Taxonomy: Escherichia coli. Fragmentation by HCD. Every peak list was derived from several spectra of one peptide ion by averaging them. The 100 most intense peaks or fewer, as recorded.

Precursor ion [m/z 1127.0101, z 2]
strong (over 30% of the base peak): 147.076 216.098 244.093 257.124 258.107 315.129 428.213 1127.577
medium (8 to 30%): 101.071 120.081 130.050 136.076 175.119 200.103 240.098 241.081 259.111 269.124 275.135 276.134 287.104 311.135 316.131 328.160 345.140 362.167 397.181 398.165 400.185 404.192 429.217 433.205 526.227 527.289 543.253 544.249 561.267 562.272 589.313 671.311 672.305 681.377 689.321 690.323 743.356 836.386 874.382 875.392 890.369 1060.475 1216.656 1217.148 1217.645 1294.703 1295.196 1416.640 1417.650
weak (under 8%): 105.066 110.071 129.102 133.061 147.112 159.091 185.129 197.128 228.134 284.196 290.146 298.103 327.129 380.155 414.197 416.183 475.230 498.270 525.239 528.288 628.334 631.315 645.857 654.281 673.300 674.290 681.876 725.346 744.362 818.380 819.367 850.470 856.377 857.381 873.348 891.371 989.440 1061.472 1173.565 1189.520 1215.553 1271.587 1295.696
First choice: DQALVTDMWEN[Deamidated]LFQQASQQ [99%]
Mods: deamidation on N11
Molecular formula: C97H145N25O35S
Calculated monoisotopic mass: 2252.0056 Da
Share of listed intensity explained: 60%
Bond coverage: 14 of 18
Protein: Uncharacterized protein YfcL (yfcL, P64540)
Position in protein: 74-92
Taxon: Escherichia coli
Residues the ladder does not order: D1-Q2, V5-T6, M8-W9, N11-L12
Peaks accounted for:
| m/z | ion |
|---|---|
| 315.129 | b3 |
| 147.076 | y1 |
| 428.213 | b4 |
| 244.093 | b2 |
| 257.124 | y2-H2O |
| 258.107 | y2-NH3 |
| 216.098 | a2 |
| 275.135 | y2 |
| 362.167 | y3 |
| 101.071 | Q immonium |
| 130.050 | y1-NH3 |
| 316.131 | int WE |
| 561.267 | y5 |
| 345.140 | y3-NH3 |
| 429.217 | b4 iso1 |
| 543.253 | y5-H2O |
| 120.081 | F immonium |
| 433.205 | y4 |
| 689.321 | y6 |
| 276.134 | int FQ |
| 671.311 | y6-H2O |
| 743.356 | b7 |
| 328.160 | int QQA |
| 690.323 | y6 iso1 |
| 544.249 | y5-H2O iso1 |
| 200.103 | int QA |
| 259.111 | y2-NH3 iso1 |
| 1060.475 | b9 |
| 836.386 | y7 |
| 404.192 | int FQQ |
| 562.272 | y5 iso1 |
| 475.230 | int FQQA |
| 1061.472 | b9 iso1 |
| 628.334 | b6 |
| 298.103 | b3-NH3 |
| 185.129 | int AL |
| 159.091 | W immonium |
| 284.196 | int ALV |
| 818.380 | y7-H2O |
| 819.367 | y7-NH3 |
| 1189.520 | b10 |
| 725.346 | b7-H2O |
| 744.362 | b7 iso1 |